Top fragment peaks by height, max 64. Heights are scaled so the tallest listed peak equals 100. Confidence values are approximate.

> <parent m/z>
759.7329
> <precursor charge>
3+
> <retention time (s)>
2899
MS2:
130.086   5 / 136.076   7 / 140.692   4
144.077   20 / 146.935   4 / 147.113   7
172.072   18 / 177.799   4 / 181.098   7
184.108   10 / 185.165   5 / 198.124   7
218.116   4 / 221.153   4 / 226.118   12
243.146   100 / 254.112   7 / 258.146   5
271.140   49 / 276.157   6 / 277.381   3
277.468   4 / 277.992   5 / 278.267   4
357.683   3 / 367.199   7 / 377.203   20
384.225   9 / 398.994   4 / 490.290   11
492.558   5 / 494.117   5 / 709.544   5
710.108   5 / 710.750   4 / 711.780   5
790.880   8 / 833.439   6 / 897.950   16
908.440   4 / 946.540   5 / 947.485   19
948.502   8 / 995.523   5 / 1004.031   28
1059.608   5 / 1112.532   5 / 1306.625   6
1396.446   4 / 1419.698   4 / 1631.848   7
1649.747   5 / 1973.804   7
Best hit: [Carbamidomethyl]-NVLVTLYERDEGNNLLTEK
Estimated confidence: 80%
Alternatives: nothing close
Ion assignments:
243.146  a2
271.140  b2
1004.031  y17²⁺
144.077  a1
377.203  y3
947.485  y16²⁺
172.072  b1
897.950  y15²⁺
490.290  y4
384.225  b3
790.880  y13²⁺
147.113  y1
367.199  b3-NH3
254.112  b2-NH3
136.076  imm(Y)
276.157  y2
995.523  y17-NH3²⁺
130.086  y1-NH3
258.146  y2-H2O

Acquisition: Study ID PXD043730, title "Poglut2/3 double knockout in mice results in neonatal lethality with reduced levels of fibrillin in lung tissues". Source organism: Mus musculus. Digested with trypsin. Note that the data were acquired on Q Exactive with HCD fragmentation.